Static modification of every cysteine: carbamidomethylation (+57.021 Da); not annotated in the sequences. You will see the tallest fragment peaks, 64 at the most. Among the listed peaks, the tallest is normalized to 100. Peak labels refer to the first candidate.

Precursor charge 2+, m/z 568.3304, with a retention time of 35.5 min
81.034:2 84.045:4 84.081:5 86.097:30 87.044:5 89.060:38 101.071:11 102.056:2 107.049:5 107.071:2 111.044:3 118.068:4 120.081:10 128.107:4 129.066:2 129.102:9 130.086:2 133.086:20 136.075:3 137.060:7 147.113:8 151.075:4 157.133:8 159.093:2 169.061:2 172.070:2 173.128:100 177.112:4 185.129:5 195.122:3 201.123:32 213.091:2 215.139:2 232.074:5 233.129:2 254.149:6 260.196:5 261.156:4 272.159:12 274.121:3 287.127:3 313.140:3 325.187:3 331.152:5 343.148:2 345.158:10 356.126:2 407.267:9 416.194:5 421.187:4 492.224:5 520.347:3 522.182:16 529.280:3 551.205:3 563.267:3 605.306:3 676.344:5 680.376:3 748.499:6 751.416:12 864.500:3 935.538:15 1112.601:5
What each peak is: 84.08: imm K-NH3 | 86.10: imm L/I | 120.08: imm F | 129.10: y1-H2O | 130.09: y1-NH3 | 147.11: y1 | 157.13: int. AI-CO | 173.13: a2 | 185.13: int. AI | 201.12: b2 | 232.07: int. AC | 254.15: b3-H2O | 260.20: y2 | 272.16: b3 | 274.12: int. CL | 345.16: int. IAC | 407.27: y3 | 416.19: int. AIAC | 421.19: int. CLF | 492.22: int. ACLF | 520.35: y4 | 680.38: y5 | 751.42: y6 | 864.50: y7 | 935.54: y8
Likeliest peptide: TVAIACLFIK
Conf.: confident
Other possibilities: none close
Modifications: only the fixed ones
Formula: C53H90N12O13S
Calculated monoisotopic mass: 1134.6471 Da
Precursor mass error: -0.8 ppm
Explained intensity: 60%
Backbone bonds with an ion: 8 of 9
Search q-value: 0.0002
From protein: Hypoxanthine phosphoribosyltransferase (PF3D7_1012400, Q8IJS1)
Species: Plasmodium falciparum
Order not shown by the fragments: T1-V2

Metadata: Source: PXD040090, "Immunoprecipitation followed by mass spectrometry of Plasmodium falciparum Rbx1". Biological source: Plasmodium falciparum 3D7. Parasite lysates (NP-40) immunoprecipitated with Myc-Trap beads; eluates stacked on SDS-PAGE, in-gel trypsin digestion; LC-MS/MS on Q Exactive HF with HCD fragmentation. Protein digestion was performed with trypsin. MS/MS on Q Exactive HF, fragmentation by HCD.